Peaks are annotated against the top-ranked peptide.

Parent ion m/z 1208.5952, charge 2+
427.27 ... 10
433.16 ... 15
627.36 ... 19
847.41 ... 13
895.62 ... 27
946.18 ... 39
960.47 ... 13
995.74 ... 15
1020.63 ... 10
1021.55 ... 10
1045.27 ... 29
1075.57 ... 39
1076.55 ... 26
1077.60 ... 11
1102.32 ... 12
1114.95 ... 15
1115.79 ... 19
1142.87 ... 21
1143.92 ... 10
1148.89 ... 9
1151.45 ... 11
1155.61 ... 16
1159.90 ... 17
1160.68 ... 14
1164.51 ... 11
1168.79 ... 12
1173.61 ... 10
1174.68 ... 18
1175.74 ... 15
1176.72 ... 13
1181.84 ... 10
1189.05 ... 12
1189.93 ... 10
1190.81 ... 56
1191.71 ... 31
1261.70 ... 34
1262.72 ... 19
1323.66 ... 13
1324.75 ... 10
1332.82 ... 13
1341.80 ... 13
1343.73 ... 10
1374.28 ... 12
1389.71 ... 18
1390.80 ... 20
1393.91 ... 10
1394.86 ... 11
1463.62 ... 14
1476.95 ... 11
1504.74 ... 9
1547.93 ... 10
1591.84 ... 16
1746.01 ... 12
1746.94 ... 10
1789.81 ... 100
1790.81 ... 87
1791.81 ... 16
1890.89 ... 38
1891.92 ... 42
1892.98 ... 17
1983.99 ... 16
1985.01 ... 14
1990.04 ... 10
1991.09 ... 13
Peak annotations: 433.16 y4 | 847.41 y8 | 960.47 y9 | 1075.57 y10 | 1174.68 y11 | 1261.70 y12 | 1389.71 y14 | 1504.74 y15 | 1591.84 y16 | 1789.81 y18 | 895.62 y18^2 | 1890.89 y19 | 946.18 y19^2 | 1990.04 y20 | 995.74 y20^2 | 1045.27 y21^2 | 427.27 b4 | 627.36 b6 | 1155.61 b12 | 1341.80 b14 | 1983.99 b20 | 1323.66 b14-H2O | 1076.55 y10 13C | 1175.74 y11 13C | 1262.72 y12 13C | 1324.75 b14-H2O 13C | 1390.80 y14 13C | 1790.81 y18 13C | 1891.92 y19 13C | 1985.01 b20 13C | 1991.09 y20 13C
Possible peptides:
1) DVLVVTPTSDGASVDLDEAVSNGR (prob. 99%)
PTMs: none | Elemental formula: C100H166N28O41 | Calculated mass: 2415.1765 Da | Mass error: -0.3 ppm | Share of listed intensity explained: 62% | Protein match: ACT domain-containing protein (CHLRE_18g749447v5, A0A2K3CNJ5) | Protein's organism: Chlamydomonas reinhardtii | Observed mass: 2415.176 Da

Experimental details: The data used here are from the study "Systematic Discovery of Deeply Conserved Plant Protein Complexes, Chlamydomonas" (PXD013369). Organism(s): Chlamydomonas reinhardtii. The sample: run type: fraction series; material: whole cells; fraction: 50. Protein digestion was performed with trypsin. Spectra were acquired by CID fragmentation. Fragment tolerance: 0.5 m/z.